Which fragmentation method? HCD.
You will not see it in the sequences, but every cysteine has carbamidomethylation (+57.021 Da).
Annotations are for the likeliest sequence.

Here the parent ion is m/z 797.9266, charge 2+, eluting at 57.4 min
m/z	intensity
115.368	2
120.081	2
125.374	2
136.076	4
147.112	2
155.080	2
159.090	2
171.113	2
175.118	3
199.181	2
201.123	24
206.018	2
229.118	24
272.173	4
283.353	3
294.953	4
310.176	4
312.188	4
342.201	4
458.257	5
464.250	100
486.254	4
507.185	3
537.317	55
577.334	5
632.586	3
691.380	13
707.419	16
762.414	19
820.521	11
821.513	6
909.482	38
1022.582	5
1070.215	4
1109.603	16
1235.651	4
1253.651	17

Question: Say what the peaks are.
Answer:
y1 +K 147.112
y2 +Y 310.176
y4 +PG 464.250
y5 +I 577.334
y6 +N 691.380
y7 +A 762.414
y8 +F 909.482
y10 +SL 1109.603
y12 +GS 1253.651
b2 +DL 229.118
b3 +L 342.201
b5 +GS 486.254
y12-H2O 1235.651
a2 201.123
a5 458.257
int(PG) 155.080
int(LG) 171.113
immonium F 120.081
immonium Y 136.076

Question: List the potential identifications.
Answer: DLLGSSLFANIPGYK
Posterior probability: 99%

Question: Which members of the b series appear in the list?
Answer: b2, b3 and b5.

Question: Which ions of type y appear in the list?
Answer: y1, y2, y4, y5, y6, y7, y8, y10 and y12.